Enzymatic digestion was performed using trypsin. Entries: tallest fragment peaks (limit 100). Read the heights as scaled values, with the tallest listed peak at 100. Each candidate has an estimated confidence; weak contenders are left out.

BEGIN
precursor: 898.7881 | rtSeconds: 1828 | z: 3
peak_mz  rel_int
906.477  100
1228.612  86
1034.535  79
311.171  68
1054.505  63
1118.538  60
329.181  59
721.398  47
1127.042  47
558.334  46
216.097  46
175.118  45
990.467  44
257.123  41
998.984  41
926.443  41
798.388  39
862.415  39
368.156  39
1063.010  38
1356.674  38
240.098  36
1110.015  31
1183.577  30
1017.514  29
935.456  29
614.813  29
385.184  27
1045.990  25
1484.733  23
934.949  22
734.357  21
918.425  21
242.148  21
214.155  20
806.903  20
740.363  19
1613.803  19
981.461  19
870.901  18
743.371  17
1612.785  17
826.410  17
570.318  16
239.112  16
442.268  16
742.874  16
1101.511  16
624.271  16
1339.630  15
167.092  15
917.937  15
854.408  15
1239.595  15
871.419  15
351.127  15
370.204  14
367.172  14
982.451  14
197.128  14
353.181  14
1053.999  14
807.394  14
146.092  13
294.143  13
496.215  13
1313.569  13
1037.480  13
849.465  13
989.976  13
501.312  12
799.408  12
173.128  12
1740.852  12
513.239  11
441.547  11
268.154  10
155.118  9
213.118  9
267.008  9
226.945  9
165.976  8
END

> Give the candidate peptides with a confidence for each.
#1 LSQIQQQQQQQQH(cam)QGQYGNVLR (fairly confident, 90%)

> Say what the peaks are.
y1	175.118
y4	501.312
y5	558.334
y6	721.398
y7	849.465
y8	906.477
y9	1034.535
y10	1228.612
y10^2+	614.813
y11	1356.674
y12	1484.733
y12^2+	742.874
y13	1612.785
y13^2+	806.903
y14	1740.852
y15^2+	934.949
y16^2+	998.984
y17^2+	1063.010
y18^2+	1127.042
y19^2+	1183.577
b3	329.181
b4	442.268
b5	570.318
y9-NH3	1017.514
y11-NH3	1339.630
y12-NH3^2+	734.357
y13-NH3^2+	798.388
y14-NH3^2+	862.415
y15-NH3^2+	926.443
y16-NH3^2+	990.467
y17-NH3^2+	1054.505
y18-NH3^2+	1118.538
b3-H2O	311.171
a2	173.128
int. QI-CO	214.155
int. SQ	216.097
int. QI	242.148
int. QQ	257.123
int. QIQ	370.204
int. QQQ	385.184
int. QQQQ	513.239
y12^2+ 13C	743.371
y15^2+ 13C	935.456

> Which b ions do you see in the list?
b3, b4 and b5.